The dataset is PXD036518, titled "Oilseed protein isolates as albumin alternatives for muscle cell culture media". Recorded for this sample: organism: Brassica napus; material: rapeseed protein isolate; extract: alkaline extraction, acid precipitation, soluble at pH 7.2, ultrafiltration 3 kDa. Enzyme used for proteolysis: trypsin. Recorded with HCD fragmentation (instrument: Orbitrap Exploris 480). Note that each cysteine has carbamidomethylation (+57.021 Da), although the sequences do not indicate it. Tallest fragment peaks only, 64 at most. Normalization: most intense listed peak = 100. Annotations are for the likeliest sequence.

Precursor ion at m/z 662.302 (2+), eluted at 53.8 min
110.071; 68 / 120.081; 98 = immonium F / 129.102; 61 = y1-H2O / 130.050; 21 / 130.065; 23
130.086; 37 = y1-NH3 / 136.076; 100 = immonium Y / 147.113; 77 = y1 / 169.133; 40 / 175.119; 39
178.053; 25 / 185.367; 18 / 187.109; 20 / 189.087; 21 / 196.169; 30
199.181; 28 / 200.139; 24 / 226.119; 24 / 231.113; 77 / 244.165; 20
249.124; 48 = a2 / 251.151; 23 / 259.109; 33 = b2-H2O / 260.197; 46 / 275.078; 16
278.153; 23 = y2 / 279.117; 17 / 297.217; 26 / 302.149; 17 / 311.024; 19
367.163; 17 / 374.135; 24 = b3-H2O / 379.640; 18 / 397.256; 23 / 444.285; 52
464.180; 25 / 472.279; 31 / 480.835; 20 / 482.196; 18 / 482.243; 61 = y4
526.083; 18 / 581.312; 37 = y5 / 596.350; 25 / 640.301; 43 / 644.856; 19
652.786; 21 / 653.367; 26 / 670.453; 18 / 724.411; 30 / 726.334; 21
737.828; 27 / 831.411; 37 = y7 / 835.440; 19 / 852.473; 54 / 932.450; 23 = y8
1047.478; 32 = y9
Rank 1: EFDTSYVGFMK, 99%
Mods: none | Backbone bonds with an ion: 7 of 10 | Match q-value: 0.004 | Precursor neutral mass: 1322.589 Da